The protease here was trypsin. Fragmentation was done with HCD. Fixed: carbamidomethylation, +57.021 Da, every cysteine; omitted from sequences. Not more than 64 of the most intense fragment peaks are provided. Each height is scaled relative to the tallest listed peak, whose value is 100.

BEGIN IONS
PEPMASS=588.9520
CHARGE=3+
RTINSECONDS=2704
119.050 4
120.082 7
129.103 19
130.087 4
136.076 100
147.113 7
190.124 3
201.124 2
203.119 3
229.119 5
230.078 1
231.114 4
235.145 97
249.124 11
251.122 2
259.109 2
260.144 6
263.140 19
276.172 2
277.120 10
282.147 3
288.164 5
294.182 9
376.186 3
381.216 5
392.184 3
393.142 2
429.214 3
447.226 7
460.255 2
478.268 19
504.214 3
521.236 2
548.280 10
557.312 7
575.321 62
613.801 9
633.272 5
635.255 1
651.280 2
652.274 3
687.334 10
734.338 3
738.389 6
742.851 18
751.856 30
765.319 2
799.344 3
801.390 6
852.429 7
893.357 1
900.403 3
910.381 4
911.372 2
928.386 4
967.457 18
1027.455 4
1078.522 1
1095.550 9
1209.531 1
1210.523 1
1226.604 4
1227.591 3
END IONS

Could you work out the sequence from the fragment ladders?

The precursor ion (m/z 588.9520, charge 3+) has a neutral mass of 1763.834 Da.

With water plus a proton (19.018) as the starting point, the y ladder from the C-terminus reads:
y1 147.113: +128.095 = K
y2 294.182: +147.069 = F
y3 381.216: +87.034 = S
y4 478.268: +97.052 = P
y5 575.321: +97.053 = P
y6 738.389: +163.068 = Y
y7 852.429: +114.040 = N
y8 967.457: +115.028 = D
y9 1095.550: +128.093 = K
Going from the last y ion to the whole peptide (MH+): 669.29 = an unresolved gap

b ladder as read from the N-terminus, with a proton (1.007) as the base:
b2 263.140: +262.133 = maybe V + Y; order not shown
b3 392.184: +129.044 = E
b? 1027.455: +635.271 = an unresolved gap

Between the cleavages of b 392.184 and y 1095.550, by the precursor mass: 278.11 = maybe F + M; order not shown

What the steps support is [gap 262.133]E[gap 278.11]KDNYPPSFK; they leave the rest open.

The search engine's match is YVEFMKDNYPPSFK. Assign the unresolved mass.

- YV: calculated 262.132, observed 262.133
- FM: calculated 278.109, observed 278.11
Total: 1763.823 Da calculated, 1763.834 Da from the precursor.

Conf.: 99%
Annotated peaks: imm. F 120.082, y1-H2O+ 129.103, y1-NH3+ 130.087, imm. Y 136.076, y1+ 147.113, internal VE-CO 201.124, internal VE 229.119, internal DN 230.078, a2+ 235.145, internal EF-CO 249.124, internal EF-H2O 259.109, internal MK 260.144, b2+ 263.140, y2-H2O+ 276.172, internal EF 277.120, internal PPS 282.147, y5++ 288.164, y2+ 294.182, internal VEF 376.186, y3+ 381.216, b3+ 392.184, internal DNY 393.142, internal PPSF 429.214, y4-H2O+ 460.255, y4+ 478.268, internal KDNY 521.236, y9++ 548.280, y5-H2O+ 557.312, y5+ 575.321, y10++ 613.801, y11++ 687.334, y6+ 738.389, y12-H2O++ 742.851, y12++ 751.856, y13++ 801.390, y7+ 852.429, y8+ 967.457, b8+ 1027.455, y9-NH3+ 1078.522, y9+ 1095.550